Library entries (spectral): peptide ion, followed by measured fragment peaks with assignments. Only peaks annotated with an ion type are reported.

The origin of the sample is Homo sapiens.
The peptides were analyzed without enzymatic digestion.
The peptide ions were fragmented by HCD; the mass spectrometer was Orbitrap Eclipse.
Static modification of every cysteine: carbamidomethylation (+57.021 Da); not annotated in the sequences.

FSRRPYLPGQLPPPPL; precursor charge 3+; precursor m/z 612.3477
[120.080,5] [Imm-F];
[136.076,2] [Imm-Y];
[167.117,1] [internal PP-CO];
[195.111,2] [internal PP];
[229.154,11] [y2];
[326.208,21] [y3];
[423.260,8] [y4];
[460.755,3] [b7++];
[520.312,9] [y5];
[537.797,4] [b9++];
[601.824,57] [b10++];
[644.368,38] [b5];
[658.365,100] [b11++];
[706.888,14] [b12++];
[755.417,18] [b13++];
[803.943,4] [b14++];
[903.475,3] [b7-NH3]
Match probability: 0.99

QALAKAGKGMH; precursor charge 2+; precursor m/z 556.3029
[156.075,66] [y1];
[172.106,12] [a2];
[182.091,20] [b2-H2O];
[200.102,19] [b2];
[287.114,8] [y2];
[295.175,13] [b3-H2O];
[296.156,13] [b3-NH3];
[313.186,24] [b3];
[344.136,15] [y3];
[529.262,21] [y5];
[547.300,50] [parent-H2O++];
[547.793,100] [parent-NH3++];
[600.293,34] [y6];
[728.384,22] [y7];
[799.414,26] [y8];
[912.502,21] [y9];
[939.499,11] [b10-NH3];
[956.539,10] [b10]
Match probability: 0.99

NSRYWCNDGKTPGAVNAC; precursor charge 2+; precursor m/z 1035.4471
[133.042,6] [Imm-C(cam)];
[155.081,27] [internal PG];
[158.091,5] [internal NA-CO];
[159.091,5] [Imm-W];
[171.112,5] [internal AV];
[179.048,34] [y1];
[186.087,6] [internal NA];
[186.124,4] [internal GK];
[202.082,5] [b2];
[214.119,8] [internal VN];
[226.119,57] [internal PGA];
[238.118,4] [internal TPG-H2O];
[250.086,21] [y2];
[256.130,5] [internal TPG];
[285.157,10] [internal AVN];
[325.188,26] [internal PGAV];
[327.168,8] [internal TPGA];
[341.158,16] [b3-NH3];
[347.108,9] [y3-NH3];
[350.152,4] [internal YW];
[358.185,23] [b3];
[364.131,13] [y3];
[439.232,17] [internal PGAVN];
[446.171,5] [y4-NH3];
[463.200,6] [y4];
[493.250,14] [a4];
[504.222,9] [b4-NH3];
[510.270,15] [internal PGAVNA];
[521.249,12] [b4];
[671.284,8] [y7-NH3];
[679.332,12] [a5];
[682.795,6] [b11-H2O++];
[688.310,81] [y7];
[691.803,9] [b11++];
[707.330,20] [b5];
[789.358,16] [y8];
[795.349,8] [b14-H2O++];
[804.357,5] [b14++];
[839.362,6] [a6];
[844.883,9] [b15-H2O++];
[853.887,9] [b15++];
[867.361,13] [b6];
[902.400,5] [b16-NH3++];
[910.912,9] [b16++];
[937.926,7] [b17-NH3++];
[946.430,9] [b17++];
[953.407,5] [a7];
[974.474,10] [y10];
[981.403,16] [b7];
[1026.442,9] [parent-H2O++];
[1026.941,20] [parent-NH3++];
[1079.410,10] [b8-NH3];
[1096.428,100] [b8];
[1136.428,4] [b9-NH3];
[1153.451,23] [b9];
[1263.537,4] [b10-H2O];
[1264.523,6] [b10-NH3];
[1281.541,45] [b10];
[1346.566,7] [y13-NH3];
[1354.593,32] [a11];
[1364.581,28] [b11-H2O];
[1382.591,35] [b11];
[1579.704,5] [a14];
[1607.698,7] [b14];
[1678.768,7] [a15];
[1706.762,4] [b15]
Match probability: 0.99

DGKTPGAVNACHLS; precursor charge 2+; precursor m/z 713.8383
[133.042,22] [Imm-C(cam)];
[226.118,6] [internal PGA];
[283.139,22] [b3-H2O];
[301.150,17] [b3];
[327.163,9] [internal TPGA];
[356.191,17] [y3];
[384.185,11] [b4-H2O];
[402.197,54] [b4];
[510.266,6] [internal PGAVNA];
[513.242,7] [y10++];
[516.222,5] [y4];
[587.260,6] [y5];
[596.266,6] [b12-NH3++];
[604.777,9] [b12++];
[647.327,5] [y13-H2O++];
[656.317,6] [y13++];
[661.310,8] [b13++];
[701.296,8] [y6];
[704.845,7] [parent-H2O++];
[705.329,9] [parent-NH3++];
[800.359,7] [y7];
[1008.451,6] [y10-NH3];
[1025.467,100] [y10];
[1071.484,5] [b11];
[1108.502,4] [y11-H2O]
Match probability: 0.98